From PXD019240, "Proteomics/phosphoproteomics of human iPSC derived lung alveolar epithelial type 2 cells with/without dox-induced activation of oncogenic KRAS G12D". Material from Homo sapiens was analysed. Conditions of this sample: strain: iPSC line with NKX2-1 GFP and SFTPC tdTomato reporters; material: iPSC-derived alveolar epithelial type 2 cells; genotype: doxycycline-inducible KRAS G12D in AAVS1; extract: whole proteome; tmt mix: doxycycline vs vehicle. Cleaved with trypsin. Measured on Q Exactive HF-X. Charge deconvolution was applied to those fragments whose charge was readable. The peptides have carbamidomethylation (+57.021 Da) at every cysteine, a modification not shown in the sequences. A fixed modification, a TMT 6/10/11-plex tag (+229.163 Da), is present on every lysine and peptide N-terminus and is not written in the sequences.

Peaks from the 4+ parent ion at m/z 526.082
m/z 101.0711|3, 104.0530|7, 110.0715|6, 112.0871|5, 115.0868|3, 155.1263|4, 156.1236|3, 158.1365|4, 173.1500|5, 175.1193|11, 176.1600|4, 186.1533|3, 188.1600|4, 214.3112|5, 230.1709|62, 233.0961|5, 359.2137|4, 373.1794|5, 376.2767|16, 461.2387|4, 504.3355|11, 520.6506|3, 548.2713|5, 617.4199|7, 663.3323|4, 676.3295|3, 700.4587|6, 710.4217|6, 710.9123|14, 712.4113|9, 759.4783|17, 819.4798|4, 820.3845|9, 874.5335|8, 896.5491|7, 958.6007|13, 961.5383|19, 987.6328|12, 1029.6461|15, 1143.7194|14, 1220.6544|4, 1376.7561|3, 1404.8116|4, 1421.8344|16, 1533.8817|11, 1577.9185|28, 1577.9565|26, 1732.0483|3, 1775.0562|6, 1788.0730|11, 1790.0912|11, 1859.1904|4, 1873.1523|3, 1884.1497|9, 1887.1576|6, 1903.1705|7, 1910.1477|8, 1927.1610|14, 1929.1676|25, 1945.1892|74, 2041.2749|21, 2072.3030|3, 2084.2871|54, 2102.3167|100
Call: EIKEIRPGKTSR
Match probability: 90%
Close rivals: none
Mods: only the fixed ones
Calculated monoisotopic mass: 2100.2988 Da
Share of listed intensity explained: 14%
Backbone bonds with an ion: 4 of 11
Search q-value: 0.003
Order not shown by the fragments: I2-E4, I5-R6, P7-S11
Assignments: 175.1193 = y1, 874.5335 = y6, 1143.7194 = y8, 359.2137 = b1, 958.6007 = b4, 112.0871 = imm(R-NH3), 230.1709 = whole tag